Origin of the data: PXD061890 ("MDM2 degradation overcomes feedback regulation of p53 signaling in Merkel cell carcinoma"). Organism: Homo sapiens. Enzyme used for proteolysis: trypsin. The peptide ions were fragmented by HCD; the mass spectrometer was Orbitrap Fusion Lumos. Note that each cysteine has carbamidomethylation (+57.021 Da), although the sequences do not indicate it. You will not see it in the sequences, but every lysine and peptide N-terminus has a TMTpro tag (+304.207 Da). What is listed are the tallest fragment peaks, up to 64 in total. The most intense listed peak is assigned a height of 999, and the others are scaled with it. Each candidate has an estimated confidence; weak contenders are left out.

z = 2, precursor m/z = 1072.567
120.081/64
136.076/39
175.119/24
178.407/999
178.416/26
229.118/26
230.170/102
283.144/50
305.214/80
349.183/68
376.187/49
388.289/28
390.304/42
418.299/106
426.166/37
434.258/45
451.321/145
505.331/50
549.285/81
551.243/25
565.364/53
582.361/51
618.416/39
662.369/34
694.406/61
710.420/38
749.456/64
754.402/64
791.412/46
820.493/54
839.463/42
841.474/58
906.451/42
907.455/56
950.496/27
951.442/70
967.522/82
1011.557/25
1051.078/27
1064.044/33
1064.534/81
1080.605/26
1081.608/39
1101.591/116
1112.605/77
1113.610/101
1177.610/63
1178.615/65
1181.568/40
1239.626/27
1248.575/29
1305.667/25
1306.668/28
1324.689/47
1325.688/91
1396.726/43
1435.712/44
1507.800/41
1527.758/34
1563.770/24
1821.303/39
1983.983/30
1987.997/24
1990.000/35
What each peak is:
- 451.321: y1 +K
- 582.361: y2 +M
- 710.420: y3 +Q
- 839.463: y4 +E
- 967.522: y5 +Q
- 1080.605: y6 +I
- 434.258: b1 +E
- 549.285: b2 +D
- 662.369: b3 +L
- 791.412: b4 +E
- 951.442: b5 +C
- 1064.534: b6 +L
- 1177.610: b7 +I
- 1305.667: b8 +Q
- 950.496: y5-17
- 1064.044: precursor-17^2
- 305.214: whole tag
- 1178.615: b7 iso1
- 1306.668: b8 iso1
Plausible peptides:
1. EDLECLIQEQMK | secure
Modified residues: only the fixed ones
Elemental formula: C79[13C]14H156N18[15N]4O30S2
Share of listed intensity explained: 25%
From protein: Gamma-adducin (ADD3, Q9UEY8)
Residues the ladder does not order: none